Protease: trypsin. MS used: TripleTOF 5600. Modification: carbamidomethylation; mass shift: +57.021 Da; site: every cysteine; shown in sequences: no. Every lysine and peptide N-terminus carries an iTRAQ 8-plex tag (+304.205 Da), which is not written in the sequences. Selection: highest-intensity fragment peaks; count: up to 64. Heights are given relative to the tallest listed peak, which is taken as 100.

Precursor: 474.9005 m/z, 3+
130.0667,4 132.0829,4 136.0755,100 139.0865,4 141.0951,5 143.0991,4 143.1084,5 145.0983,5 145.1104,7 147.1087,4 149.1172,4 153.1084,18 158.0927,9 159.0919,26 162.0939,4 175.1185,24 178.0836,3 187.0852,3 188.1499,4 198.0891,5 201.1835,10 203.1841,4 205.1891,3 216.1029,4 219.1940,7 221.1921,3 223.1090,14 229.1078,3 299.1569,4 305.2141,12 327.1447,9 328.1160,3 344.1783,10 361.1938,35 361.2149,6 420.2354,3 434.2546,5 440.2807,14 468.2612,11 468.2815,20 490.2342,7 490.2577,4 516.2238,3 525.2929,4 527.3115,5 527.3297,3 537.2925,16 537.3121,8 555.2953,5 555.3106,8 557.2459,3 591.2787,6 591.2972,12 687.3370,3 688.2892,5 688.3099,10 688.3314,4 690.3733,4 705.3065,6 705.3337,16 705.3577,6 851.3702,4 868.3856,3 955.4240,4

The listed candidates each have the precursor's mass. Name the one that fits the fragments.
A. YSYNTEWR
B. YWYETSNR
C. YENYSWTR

Choice A, YSYNTEWR.

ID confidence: confident
Labelled peaks:
| m/z | ion |
|---|---|
| 175.1185 | y1 |
| 361.1938 | y2 |
| 490.2342 | y3 |
| 591.2972 | y4 |
| 705.3337 | y5 |
| 868.3856 | y6 |
| 955.4240 | y7 |
| 468.2815 | b1 |
| 555.3106 | b2 |
| 158.0927 | y1-NH3 |
| 344.1783 | y2-NH3 |
| 688.3099 | y5-NH3 |
| 851.3702 | y6-NH3 |
| 537.2925 | b2-H2O |
| 440.2807 | a1 |
| 527.3115 | a2 |
| 690.3733 | a3 |
| 136.0755 | imm Y |
| 159.0919 | imm W |
| 305.2141 | cleaved tag |